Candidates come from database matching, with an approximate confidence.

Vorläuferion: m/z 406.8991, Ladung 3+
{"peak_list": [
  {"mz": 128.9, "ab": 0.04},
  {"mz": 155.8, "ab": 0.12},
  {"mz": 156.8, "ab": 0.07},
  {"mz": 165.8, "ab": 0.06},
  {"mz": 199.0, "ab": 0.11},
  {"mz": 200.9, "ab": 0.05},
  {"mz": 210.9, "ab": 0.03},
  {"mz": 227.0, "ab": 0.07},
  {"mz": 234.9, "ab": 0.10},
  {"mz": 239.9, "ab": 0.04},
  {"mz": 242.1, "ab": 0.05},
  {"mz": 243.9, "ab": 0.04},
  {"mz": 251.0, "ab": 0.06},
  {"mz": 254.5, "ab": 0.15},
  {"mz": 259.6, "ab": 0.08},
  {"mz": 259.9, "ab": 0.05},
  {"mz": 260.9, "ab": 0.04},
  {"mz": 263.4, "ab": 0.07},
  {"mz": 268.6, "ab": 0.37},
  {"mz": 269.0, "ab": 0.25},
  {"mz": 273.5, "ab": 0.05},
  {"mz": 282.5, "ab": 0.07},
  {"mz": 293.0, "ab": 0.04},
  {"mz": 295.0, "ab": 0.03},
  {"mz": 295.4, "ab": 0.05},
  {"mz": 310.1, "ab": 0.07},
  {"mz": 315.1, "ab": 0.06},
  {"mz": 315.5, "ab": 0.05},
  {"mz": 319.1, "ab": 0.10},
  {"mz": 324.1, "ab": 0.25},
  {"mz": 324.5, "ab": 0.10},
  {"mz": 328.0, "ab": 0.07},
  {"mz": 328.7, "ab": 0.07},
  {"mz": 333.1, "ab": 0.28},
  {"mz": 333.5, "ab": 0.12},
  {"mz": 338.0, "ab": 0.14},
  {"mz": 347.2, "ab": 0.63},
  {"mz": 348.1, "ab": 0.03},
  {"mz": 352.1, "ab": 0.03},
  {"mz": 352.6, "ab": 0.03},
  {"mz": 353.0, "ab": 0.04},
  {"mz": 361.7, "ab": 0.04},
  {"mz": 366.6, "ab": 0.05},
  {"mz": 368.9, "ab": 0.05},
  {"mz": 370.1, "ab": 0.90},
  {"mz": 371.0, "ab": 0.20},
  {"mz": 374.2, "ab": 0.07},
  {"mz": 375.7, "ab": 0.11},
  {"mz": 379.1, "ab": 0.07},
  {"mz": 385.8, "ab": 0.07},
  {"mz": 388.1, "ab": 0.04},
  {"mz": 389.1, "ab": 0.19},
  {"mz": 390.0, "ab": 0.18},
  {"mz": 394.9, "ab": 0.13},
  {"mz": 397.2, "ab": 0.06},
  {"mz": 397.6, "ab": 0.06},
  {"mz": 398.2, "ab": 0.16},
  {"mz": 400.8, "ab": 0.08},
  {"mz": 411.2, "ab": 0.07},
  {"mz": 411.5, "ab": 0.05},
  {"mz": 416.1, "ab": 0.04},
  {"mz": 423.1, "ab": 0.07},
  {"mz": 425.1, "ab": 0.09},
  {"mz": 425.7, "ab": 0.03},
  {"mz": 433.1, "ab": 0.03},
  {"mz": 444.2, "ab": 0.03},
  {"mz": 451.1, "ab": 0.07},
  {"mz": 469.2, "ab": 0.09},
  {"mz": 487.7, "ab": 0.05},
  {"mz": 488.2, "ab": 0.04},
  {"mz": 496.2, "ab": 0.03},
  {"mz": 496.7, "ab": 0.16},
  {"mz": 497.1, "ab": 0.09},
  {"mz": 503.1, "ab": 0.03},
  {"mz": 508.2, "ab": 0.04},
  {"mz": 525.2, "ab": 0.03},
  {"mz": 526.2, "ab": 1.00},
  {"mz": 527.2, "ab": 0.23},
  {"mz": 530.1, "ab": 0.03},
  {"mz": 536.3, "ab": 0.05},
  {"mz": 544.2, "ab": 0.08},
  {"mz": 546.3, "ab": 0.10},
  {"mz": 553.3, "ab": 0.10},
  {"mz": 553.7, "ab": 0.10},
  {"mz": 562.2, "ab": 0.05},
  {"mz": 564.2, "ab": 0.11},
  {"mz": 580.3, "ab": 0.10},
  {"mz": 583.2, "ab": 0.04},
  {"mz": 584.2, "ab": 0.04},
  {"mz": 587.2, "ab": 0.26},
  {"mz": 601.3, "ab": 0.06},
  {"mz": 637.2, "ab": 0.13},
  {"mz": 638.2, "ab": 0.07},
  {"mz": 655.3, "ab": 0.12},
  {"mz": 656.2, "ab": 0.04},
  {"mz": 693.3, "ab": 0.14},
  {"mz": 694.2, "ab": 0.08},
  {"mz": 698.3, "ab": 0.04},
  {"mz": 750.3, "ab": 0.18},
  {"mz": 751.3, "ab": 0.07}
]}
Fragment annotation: 526.2: y5 | 370.1: y3 | 347.2: b6^2+ | 269.0: y2 | 527.2: y5 isotope | 371.0: y3 isotope | 750.3: b7 | 496.7: y9^2+ | 693.3: b6 | 637.2: y6-H2O | 655.3: y6 | 564.2: b5 | 375.7: b7^2+ or y7-H2O^2+ | 199.0: a2 | 546.3: b5-H2O | 553.3: y10^2+ | 319.1: y6-H2O^2+ | 469.2: y4 | 425.1: b8^2+ | 694.2: b6 isotope | 638.2: y6-H2O isotope | 751.3: b7 isotope | 656.2: y6 isotope
Possible sequences: {"LIHSIEGVTLH": "99%"}
Modified residues: none
Intensity explained: 46%
Bonds covered: 7 of 10
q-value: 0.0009
Cleavage: one end was not made by the enzyme

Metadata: The sample material stems from Rhizobium cf. leguminosarum. Sample conditions: material: whole cell lysate; treatment: sulfoquinovose. Proteins were cut into peptides with trypsin. Instrument = LTQ Orbitrap Elite; fragmentation = CID. Fragment masses are of low resolution, good to about 0.5 m/z.